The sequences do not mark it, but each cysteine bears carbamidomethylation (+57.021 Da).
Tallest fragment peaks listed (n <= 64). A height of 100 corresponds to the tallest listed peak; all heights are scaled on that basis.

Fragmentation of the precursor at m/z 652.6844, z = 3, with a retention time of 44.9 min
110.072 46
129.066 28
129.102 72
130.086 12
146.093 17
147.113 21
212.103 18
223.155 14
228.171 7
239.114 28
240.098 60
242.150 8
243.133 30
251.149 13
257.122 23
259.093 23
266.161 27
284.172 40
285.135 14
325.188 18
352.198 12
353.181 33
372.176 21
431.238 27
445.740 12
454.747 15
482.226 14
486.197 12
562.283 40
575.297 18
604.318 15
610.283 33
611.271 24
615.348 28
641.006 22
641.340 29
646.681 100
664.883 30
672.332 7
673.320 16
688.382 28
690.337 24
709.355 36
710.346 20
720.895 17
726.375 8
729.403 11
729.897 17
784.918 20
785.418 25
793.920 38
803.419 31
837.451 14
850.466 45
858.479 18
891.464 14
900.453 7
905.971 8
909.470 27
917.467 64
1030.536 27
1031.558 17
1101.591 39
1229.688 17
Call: QQLEEVKAINLQMFHK, high, 99%
Chemical formula: C87H142N24O25S
Calculated monoisotopic mass: 1955.0299 Da
Mass error: +0.8 ppm
Bonds covered: 14 of 15
Order not fixed by the main ion series: none
Ion assignments:
ion	m/z
imm H	110.07
y1-18	129.10
y1-17	130.09
y1	147.11
int. VK	228.17
b2-18	239.11
b2-17	240.10
int. QL	242.15
int. LE	243.13
b2	257.12
int. EE	259.09
y2-18	266.16
y2	284.17
int. FH	285.14
b3-18	352.20
b3-17	353.18
int. LEE	372.18
y3	431.24
b8-18^2	454.75
b4-17	482.23
y4	562.28
b5-18	610.28
b5-17	611.27
y10^2	615.35
precursor-18^3	646.68
y11^2	664.88
y5-17	673.32
y5	690.34
b6-18	709.36
b6-17	710.35
y12-17^2	720.90
y12^2	729.40
y13-18^2	784.92
y13-17^2	785.42
y13^2	793.92
y6	803.42
b7-18	837.45
y14^2	850.47
y7-17	900.45
y15-17^2	905.97
b8-17	909.47
y7	917.47
y8	1030.54
y9	1101.59
y10	1229.69

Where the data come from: The sample material stems from Homo sapiens. The peptides result from digestion with trypsin. Fragmentation = HCD.